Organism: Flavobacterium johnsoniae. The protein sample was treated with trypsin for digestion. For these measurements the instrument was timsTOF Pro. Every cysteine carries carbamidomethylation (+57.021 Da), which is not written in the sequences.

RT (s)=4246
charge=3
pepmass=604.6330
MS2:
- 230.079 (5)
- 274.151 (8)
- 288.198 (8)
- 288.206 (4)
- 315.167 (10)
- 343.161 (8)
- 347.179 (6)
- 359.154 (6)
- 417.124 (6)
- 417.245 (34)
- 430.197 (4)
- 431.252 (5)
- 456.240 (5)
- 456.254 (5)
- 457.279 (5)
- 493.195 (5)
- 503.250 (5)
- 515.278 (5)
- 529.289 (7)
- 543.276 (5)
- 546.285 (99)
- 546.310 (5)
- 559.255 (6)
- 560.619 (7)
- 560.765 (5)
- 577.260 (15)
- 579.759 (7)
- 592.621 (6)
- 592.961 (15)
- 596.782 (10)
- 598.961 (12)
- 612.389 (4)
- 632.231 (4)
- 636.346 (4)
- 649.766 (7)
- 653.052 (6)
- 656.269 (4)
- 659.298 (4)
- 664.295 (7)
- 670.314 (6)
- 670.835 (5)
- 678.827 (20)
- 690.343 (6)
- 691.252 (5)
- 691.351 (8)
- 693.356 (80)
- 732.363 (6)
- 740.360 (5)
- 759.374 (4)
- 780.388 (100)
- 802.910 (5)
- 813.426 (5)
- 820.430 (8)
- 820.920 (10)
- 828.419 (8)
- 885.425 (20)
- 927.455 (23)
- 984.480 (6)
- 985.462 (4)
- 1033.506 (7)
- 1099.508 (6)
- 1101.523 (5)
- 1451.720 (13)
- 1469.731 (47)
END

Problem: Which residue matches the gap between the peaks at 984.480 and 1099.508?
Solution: The gap is 115.028, which matches aspartate (D), residue mass 115.027.

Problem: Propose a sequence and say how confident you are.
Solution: DGGLIKEDGFSFEEIR
Estimated confidence: near certain

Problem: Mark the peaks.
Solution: y2 +IR (288.206), y3 +E (417.245), y4 +E (546.285), y5 +F (693.356), y5++ (347.179), y6 +S (780.388), y7 +F (927.455), y8 +G (984.480), y9 +D (1099.508), y11++ +KE (678.827), y12 +I (1469.731), y14++ +GL (820.430), b3 +DGG (230.079), b4 +L (343.161), b5 +I (456.240), b8 +KED (828.419), b9 +G (885.425), y11-NH3++ (670.314), y12-H2O (1451.720), b11-H2O (1101.523), a4 (315.167), parent-NH3+++ (598.961), int SFEE (493.195)

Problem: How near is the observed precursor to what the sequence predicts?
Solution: Expected m/z 604.6319; deviation +1.9 ppm.

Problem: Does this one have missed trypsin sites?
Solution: 1, after K6.